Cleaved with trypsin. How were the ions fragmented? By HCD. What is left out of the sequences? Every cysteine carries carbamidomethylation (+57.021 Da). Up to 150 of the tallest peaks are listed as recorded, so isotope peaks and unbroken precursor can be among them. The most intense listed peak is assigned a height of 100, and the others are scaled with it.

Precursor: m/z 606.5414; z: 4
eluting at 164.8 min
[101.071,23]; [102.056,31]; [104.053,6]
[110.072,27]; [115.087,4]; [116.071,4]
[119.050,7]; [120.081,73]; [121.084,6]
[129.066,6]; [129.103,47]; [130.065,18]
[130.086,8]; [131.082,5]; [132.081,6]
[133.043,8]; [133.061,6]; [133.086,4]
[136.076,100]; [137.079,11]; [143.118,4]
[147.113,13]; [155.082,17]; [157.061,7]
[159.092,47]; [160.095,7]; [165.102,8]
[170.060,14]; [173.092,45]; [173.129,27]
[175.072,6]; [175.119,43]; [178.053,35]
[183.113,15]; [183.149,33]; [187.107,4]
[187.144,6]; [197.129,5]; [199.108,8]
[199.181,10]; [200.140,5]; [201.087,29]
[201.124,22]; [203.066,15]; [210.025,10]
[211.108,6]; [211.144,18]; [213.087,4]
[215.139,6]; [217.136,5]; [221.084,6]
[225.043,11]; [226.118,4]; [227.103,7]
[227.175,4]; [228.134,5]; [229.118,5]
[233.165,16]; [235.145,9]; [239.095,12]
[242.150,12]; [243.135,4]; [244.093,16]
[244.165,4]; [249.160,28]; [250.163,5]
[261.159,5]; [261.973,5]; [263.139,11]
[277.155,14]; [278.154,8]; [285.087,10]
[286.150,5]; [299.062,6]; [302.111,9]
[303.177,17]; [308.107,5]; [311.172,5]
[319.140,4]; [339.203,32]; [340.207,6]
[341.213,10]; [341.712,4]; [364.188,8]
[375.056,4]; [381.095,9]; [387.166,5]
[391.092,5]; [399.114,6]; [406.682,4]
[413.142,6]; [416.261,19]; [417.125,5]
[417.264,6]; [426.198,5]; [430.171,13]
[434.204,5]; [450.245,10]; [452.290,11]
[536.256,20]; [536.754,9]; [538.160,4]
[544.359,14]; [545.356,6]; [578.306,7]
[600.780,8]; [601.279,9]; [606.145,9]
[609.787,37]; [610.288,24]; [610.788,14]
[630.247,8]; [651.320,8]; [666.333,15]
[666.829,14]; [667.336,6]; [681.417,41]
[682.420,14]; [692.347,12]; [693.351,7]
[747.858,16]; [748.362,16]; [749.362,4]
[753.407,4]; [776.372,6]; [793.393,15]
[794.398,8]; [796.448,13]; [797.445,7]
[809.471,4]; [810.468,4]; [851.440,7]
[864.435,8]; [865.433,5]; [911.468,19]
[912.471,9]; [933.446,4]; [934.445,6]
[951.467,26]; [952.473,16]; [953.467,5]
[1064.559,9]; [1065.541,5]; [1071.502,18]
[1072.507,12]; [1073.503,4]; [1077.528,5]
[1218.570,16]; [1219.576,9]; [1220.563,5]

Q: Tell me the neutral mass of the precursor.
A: 2422.136 Da, from (m/z − 1.00728) × 4.

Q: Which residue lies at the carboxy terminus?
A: Arginine [R].

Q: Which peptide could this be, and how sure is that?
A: AEWDQVTVYLFCDDHKLQR
Reliability: confident

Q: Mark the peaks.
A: 101.07 immonium Q, 102.06 immonium E, 110.07 immonium H, 120.08 immonium F, 121.08 immonium F isotope, 133.04 immonium C(cam), 136.08 immonium Y, 137.08 immonium Y isotope, 159.09 immonium W, 160.10 immonium W isotope, 173.09 a2, 173.13 internal VT-CO, 175.12 y1, 183.11 internal VT-H2O, 200.14 internal QV-CO, 201.09 b2, 201.12 internal VT, 228.13 internal QV, 233.17 internal LF-CO, 235.15 internal VY-CO, 242.15 internal LQ, 244.09 internal DQ, 249.16 internal YL-CO, 250.16 internal YL-CO isotope, 261.16 internal LF, 263.14 internal VY, 277.16 internal YL, 286.15 y2-NH3, 303.18 y2, 308.11 internal FC, 341.21 y5++, 341.71 y5++ isotope, 364.19 internal TVY, 387.17 b3, 391.09 internal CDD, 416.26 y3, 417.26 y3 isotope, 430.17 internal WDQ, 536.26 y8++, 536.75 y8++ isotope, 538.16 internal FCDD, 544.36 y4, 600.78 y9-H2O++, 601.28 y9-NH3++, 609.79 y9++, 610.29 y9++ isotope, 610.79 y9++ 2nd isotope, 630.25 b5, 666.33 y10++, 666.83 y10++ isotope, 667.34 y10++ 2nd isotope, 681.42 y5, 682.42 y5 isotope, 747.86 y11++, 748.36 y11++ isotope, 796.45 y6, 797.45 y6 isotope, 911.47 y7, 912.47 y7 isotope, 1071.50 y8, 1072.51 y8 isotope, 1073.50 y8 2nd isotope, 1218.57 y9, 1219.58 y9 isotope